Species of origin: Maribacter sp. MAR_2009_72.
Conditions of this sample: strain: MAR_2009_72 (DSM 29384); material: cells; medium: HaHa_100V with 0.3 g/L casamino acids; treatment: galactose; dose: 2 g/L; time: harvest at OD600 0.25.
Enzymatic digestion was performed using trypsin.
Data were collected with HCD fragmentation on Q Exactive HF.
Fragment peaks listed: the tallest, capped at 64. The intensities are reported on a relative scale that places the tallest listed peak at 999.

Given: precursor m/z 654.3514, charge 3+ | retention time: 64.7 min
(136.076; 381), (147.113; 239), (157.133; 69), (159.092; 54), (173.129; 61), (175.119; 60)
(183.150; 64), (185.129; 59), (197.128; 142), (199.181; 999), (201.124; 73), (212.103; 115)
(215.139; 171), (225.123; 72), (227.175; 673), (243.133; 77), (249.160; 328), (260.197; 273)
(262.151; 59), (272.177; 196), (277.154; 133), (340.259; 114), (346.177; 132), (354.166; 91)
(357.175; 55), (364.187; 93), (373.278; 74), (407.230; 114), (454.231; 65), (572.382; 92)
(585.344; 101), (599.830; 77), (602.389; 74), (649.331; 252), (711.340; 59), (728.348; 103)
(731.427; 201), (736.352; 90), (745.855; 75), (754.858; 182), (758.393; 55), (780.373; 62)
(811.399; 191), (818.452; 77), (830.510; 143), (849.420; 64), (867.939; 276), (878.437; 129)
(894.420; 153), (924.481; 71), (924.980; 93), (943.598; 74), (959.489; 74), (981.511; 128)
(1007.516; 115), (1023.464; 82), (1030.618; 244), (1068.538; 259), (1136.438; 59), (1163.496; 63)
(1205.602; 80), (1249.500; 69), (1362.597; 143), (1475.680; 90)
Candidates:
  ILLLSDTHSYMDQAILK (99%)
Mods: none; Elemental formula: C88H145N21O27S; Calculated mass: 1960.0339 Da; Precursor mass error: -0.8 ppm; Matched intensity: 50%; Cleavages seen: 13 of 16; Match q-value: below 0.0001; Observed mass: 1960.032 Da; Order taken from the database: D6-T7, M11-D12, Q13-A14
Peak identities: 147.11 is y1, 260.20 is y2, 373.28 is y3, 572.38 is y5, 818.45 is y7, 981.51 is y8, 1068.54 is y9, 1205.60 is y10, 711.34 is y12(2+), 754.86 is y13(2+), 811.40 is y14(2+), 867.94 is y15(2+), 924.48 is y16(2+), 227.18 is b2, 340.26 is b3, 745.86 is y13-H2O(2+), 199.18 is a2, 157.13 is int AI-CO, 173.13 is int LS-CO, 185.13 is int AI, 201.12 is int LS, 136.08 is Imm-Y, 924.98 is y16(2+)+i